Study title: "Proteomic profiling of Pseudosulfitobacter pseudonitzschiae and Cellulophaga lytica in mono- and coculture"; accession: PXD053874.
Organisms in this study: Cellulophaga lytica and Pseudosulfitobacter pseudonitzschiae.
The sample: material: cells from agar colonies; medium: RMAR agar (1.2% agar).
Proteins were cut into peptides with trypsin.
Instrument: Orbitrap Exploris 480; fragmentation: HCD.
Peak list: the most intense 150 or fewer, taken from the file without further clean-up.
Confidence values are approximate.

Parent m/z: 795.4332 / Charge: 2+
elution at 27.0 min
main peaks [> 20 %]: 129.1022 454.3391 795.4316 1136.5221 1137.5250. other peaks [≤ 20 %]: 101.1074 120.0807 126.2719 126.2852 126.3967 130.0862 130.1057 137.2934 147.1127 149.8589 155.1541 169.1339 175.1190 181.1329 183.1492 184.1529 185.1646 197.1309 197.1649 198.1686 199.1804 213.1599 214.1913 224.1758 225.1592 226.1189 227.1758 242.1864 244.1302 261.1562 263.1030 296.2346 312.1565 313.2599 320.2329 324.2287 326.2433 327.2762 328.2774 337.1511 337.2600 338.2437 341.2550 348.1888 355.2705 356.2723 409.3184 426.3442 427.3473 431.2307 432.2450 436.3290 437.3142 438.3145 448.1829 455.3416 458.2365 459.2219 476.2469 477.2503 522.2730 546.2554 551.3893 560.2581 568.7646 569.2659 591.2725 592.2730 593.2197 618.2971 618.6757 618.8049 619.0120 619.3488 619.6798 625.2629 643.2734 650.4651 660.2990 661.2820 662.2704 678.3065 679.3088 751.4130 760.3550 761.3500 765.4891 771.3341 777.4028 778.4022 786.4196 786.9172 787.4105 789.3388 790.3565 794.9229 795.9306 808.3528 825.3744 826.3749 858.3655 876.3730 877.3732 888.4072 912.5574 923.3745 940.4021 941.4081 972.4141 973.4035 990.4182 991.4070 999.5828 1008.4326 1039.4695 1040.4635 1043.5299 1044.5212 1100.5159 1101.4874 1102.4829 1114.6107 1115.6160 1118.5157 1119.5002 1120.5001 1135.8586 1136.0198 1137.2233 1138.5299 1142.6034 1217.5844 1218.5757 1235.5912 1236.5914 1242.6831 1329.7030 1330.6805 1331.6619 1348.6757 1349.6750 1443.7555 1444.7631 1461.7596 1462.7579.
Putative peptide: KIIVPVDFSDQSNK - 99%
Theoretical neutral mass: 1588.8461 Da
Precursor mass error: +3.6 ppm
Bonds covered: 13 of 13
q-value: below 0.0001
Source protein: UspA domain-containing protein (Celly_2212, F0RFQ8)
Position in protein: 3-16
Organism: Cellulophaga lytica
Measured neutral mass: 1588.852 Da
Residues whose order the peaks leave open: none
Annotated peaks: a1 101.1074, Imm-F 120.0807, y1-H2O 129.1022, y1-NH3 130.0862, y1-H2O iso1 130.1057, y1 147.1127, internal-IV-CO 185.1646, internal-II-CO 199.1804, internal-IV 213.1599, a2 214.1913, b2-H2O 224.1758, b2-NH3 225.1592, internal-II 227.1758, b2 242.1864, y2-NH3 244.1302, y2 261.1562, internal-DF 263.1030, internal-PVD 312.1565, internal-IIV 326.2433, a3 327.2762, a3 iso1 328.2774, b3-H2O 337.2600, b3-NH3 338.2437, y3 348.1888, b3 355.2705, b3 iso1 356.2723, a4 426.3442, a4 iso1 427.3473, b4-H2O 436.3290, b4-NH3 437.3142, b4-NH3 iso1 438.3145, b4 454.3391, b4 iso1 455.3416, y4-H2O 458.2365, y4-NH3 459.2219, y4 476.2469, y4 iso1 477.2503, internal-PVDFS 546.2554, b5 551.3893, y10^2+ 568.7646, y10^2+ iso1 569.2659, y5 591.2725, y5 iso1 592.2730, y11^2+ 618.2971, b6 650.4651, y6-H2O 660.2990, y6-NH3 661.2820, y6 678.3065, y6 iso1 679.3088, b7 765.4891, precursor-H2O^2+ 786.4196, precursor-NH3^2+ 786.9172, precursor^2+ 795.4316, precursor^2+ iso1 795.9306, y7-NH3 808.3528, y7 825.3744, y7 iso1 826.3749, b8 912.5574, y8-NH3 923.3745, y8 940.4021, y8 iso1 941.4081, b9 999.5828, y9 1039.4695, b10 1114.6107, b10 iso1 1115.6160, y10-H2O 1118.5157, y10-NH3 1119.5002, y10-NH3 iso1 1120.5001, y10 1136.5221, y10 iso1 1137.5250, y10 iso2 1138.5299, y11-H2O 1217.5844, y11-NH3 1218.5757, y11 1235.5912, y11 iso1 1236.5914, b11 1242.6831, b12 1329.7030, y12 1348.6757, y12 iso1 1349.6750, b13 1443.7555, b13 iso1 1444.7631, y13 1461.7596, y13 iso1 1462.7579